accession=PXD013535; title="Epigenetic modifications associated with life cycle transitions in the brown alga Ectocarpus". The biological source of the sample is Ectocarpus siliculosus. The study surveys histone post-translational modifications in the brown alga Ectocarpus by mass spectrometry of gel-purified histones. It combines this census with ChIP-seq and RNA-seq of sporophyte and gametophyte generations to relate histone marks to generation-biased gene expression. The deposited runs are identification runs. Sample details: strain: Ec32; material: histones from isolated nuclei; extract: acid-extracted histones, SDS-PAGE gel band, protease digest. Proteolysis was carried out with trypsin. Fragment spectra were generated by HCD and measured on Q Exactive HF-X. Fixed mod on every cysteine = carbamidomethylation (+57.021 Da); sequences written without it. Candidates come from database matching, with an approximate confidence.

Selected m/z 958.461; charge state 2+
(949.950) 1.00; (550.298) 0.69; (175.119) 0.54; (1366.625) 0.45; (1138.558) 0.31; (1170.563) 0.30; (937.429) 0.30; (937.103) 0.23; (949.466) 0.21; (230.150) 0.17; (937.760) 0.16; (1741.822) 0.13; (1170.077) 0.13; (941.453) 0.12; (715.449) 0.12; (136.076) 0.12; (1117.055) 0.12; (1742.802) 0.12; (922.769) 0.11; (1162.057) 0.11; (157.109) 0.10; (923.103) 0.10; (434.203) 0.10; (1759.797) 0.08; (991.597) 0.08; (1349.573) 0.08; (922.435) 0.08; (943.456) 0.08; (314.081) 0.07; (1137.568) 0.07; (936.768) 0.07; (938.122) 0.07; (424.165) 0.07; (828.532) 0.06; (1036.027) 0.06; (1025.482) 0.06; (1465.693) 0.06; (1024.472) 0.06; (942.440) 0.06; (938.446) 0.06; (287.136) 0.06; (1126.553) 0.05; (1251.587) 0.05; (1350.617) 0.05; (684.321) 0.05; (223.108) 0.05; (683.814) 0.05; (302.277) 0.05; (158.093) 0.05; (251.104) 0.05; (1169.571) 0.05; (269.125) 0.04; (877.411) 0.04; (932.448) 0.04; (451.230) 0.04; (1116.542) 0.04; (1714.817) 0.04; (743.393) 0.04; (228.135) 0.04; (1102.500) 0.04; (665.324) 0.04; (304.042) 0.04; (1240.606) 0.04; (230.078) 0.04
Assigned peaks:
  175.119 y1 +R
  451.230 y3 +FE
  550.298 y4 +V
  665.324 y5 +D
  1126.553 y9
  1240.606 y10 +N
  1759.797 y15
  877.411 b8
  1024.472 b9 +F
  1137.568 b10 +I
  1251.587 b11 +N
  1366.625 b12 +D
  683.814 b12²⁺
  1465.693 b13 +V
  1741.822 b15 +FE
  157.109 y1-H2O
  158.093 y1-NH3
  287.136 y2-NH3
  434.203 y3-NH3
  1742.802 y15-NH3
  949.466 p-H2O²⁺
  949.950 p-NH3²⁺
  228.135 internal IN
  230.078 internal ND
  684.321 b12²⁺ 13C
  1025.482 b9 13C
First choice: RGMSIMNSFINDVFER (high)
Mods: none
Share of listed intensity explained: 53%
Bond coverage: 10 of 15
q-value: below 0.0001
Organism: Ectocarpus siliculosus
Stretches of unproven order: G2-M6, F14-E15